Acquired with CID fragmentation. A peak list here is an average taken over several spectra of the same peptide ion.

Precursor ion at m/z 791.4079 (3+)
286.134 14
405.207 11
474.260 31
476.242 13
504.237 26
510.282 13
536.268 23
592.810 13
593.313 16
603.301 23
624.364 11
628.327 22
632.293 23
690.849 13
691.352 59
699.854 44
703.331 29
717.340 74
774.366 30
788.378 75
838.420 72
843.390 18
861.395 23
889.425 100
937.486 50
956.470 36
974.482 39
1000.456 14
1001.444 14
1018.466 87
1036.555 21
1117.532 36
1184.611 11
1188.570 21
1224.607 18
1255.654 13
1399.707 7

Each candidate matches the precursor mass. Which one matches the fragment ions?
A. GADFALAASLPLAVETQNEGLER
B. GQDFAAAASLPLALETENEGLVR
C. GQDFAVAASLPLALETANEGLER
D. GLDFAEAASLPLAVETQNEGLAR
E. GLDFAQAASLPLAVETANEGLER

Answer: E
Ion types: b and y; matched: 3 for A, 1 for B, 7 for C, 2 for D and 18 for E.

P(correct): 0.99
Fragment matches: 286.13 -> b3 | 474.26 -> y4 | 476.24 -> a5 | 504.24 -> b5 | 510.28 -> internal-PLAVE | 603.30 -> y5 | 632.29 -> b6 | 690.85 -> y13-H2O(2+) | 699.85 -> y13(2+) | 703.33 -> b7 | 717.34 -> y6 | 774.37 -> b8 | 788.38 -> y7 | 843.39 -> b9-H2O | 861.40 -> b9 | 889.43 -> y8 | 956.47 -> b10-H2O | 974.48 -> b10 | 1000.46 -> y9-H2O | 1001.44 -> y9-NH3 | 1018.47 -> y9 | 1117.53 -> y10 | 1184.61 -> b12 | 1188.57 -> y11 | 1255.65 -> b13